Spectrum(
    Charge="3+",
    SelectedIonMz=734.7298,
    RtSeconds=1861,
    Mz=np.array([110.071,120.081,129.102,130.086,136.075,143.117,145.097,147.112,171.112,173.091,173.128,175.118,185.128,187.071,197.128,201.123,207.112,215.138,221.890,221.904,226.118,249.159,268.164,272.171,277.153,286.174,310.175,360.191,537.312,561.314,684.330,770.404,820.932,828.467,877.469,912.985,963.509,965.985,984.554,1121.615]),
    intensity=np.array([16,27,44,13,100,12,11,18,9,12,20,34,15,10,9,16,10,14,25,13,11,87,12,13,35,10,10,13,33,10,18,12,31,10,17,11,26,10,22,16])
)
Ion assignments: {"y1": 147.11, "y5": 537.31, "y7": 828.47, "y9": 984.55, "y10": 1121.62, "y10 2+": 561.31, "y14 2+": 770.40, "y15 2+": 820.93, "y16 2+": 877.47, "y17 2+": 912.99, "y18 2+": 963.51, "b2": 277.15, "y1-H2O": 129.10, "y1-NH3": 130.09, "b3-H2O": 360.19, "a2": 249.16, "int(TA-CO)": 145.10, "int(TA)": 173.09, "int(AL)": 185.13, "int(LT-H2O)": 197.13, "int(LT)": 215.14, "int(LTA-H2O)": 268.16, "int(LTA)": 286.17, "imm. H": 110.07, "imm. F": 120.08, "imm. Y": 136.08}
Peptide matches:
1. YLTALTFGN(+0.98)VHGVYKPGHVK (0.90)
Chemical formula: C104H156N26O27 | Theoretical neutral mass: 2201.1633 Da | Error: +1.9 ppm | Bonds covered: 10 of 19 | Observed mass: 2201.168 Da | Order taken from the database: Y1-L2, F7-V10, G12-V13, Y14-K15, P16-V19

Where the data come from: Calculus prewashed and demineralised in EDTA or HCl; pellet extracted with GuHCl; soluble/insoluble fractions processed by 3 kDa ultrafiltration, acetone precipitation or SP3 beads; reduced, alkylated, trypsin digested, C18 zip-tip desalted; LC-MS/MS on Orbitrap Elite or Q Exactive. Conditions of this sample: organism: Homo sapiens; material: ancient dental calculus; protein fraction: insoluble (GuHCl). enzyme=trypsin.